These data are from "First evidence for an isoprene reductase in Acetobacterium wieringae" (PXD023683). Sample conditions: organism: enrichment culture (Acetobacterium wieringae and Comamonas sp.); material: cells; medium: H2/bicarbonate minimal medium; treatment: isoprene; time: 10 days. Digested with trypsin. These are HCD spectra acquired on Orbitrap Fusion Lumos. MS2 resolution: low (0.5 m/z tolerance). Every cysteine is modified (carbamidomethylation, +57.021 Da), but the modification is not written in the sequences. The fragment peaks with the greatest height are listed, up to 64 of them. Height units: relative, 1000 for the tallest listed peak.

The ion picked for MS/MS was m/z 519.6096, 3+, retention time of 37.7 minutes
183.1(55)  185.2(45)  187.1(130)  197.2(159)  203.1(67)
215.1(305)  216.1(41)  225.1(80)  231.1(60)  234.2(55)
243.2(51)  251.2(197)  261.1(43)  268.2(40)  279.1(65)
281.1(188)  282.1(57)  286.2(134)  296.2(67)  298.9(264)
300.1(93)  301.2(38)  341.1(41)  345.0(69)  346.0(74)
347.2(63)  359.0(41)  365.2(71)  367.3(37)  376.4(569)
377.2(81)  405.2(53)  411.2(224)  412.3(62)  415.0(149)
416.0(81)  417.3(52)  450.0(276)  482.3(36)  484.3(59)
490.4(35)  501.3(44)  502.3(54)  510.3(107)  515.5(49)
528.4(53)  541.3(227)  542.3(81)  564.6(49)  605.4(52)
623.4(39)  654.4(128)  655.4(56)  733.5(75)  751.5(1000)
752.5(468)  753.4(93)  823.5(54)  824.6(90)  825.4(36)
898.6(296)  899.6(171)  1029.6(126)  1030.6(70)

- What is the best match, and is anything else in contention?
  ELADVMFPIGHLSK [99%]

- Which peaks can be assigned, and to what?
  751.5 y7; 376.4 y7++; 752.5 y7 isotope; 215.1 a2; 898.6 y8; 450.0 y8++; 541.3 y5; 411.2 b4-H2O; 251.2 y7+++; 899.6 y8 isotope; 286.2 a3; 654.4 y6; 1029.6 y9; 510.3 b5-H2O; 542.3 y5 isotope; 733.5 y7-H2O; 1030.6 y9 isotope; 296.2 b3-H2O; 412.3 b4-H2O isotope; 484.3 y4; 655.4 y6 isotope; 234.2 y2; 243.2 b2; 515.5 y9++